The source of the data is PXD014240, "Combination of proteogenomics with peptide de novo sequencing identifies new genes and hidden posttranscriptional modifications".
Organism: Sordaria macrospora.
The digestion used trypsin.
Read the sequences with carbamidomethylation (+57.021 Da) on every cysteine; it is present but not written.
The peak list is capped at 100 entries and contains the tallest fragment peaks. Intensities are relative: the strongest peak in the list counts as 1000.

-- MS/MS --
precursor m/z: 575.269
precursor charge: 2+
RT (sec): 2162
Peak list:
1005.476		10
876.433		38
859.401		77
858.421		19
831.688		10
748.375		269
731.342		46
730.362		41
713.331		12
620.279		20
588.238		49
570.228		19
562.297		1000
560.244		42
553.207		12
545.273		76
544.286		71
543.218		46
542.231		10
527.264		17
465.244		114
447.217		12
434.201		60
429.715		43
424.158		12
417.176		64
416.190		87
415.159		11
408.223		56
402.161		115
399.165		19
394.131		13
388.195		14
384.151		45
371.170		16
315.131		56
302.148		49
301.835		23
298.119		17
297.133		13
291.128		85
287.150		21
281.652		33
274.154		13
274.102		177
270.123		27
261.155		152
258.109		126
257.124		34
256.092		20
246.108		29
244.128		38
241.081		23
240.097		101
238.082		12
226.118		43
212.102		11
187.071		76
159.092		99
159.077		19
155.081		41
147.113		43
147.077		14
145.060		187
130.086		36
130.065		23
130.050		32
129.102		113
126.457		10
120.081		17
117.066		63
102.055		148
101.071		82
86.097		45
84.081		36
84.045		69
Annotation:
147.113	y1
261.155	y2
408.223	y3
465.244	y4
562.297	y5
281.652	y5(2+)
748.375	y6
876.433	y7
1005.476	y8
145.060	b2
274.102	b3
402.161	b4
588.238	b5
129.102	y1-H2O
130.086	y1-NH3
244.128	y2-NH3
545.273	y5-NH3
859.401	y7-NH3
256.092	b3-H2O
384.151	b4-H2O
570.228	b5-H2O
117.066	a2
246.108	a3
560.244	a5
155.081	int(PG)
159.077	int(GE-CO)
187.071	int(GE)
240.097	int(EQ-H2O)
258.109	int(EQ)
302.148	int(PGF)
315.131	int(GEQ)
416.190	int(PGFN)
84.045	E-H2O immonium
84.081	K-NH3 immonium
101.071	Q immonium
102.055	E immonium
120.081	F immonium
159.092	W immonium
Suggested sequence: SGEQWPGFNK [99%]
PTMs: none
Calculated monoisotopic mass: 1148.5251 Da
Cleavages seen: 8 of 9
Neutral mass: 1148.523 Da
Residues whose order the peaks leave open: S1-G2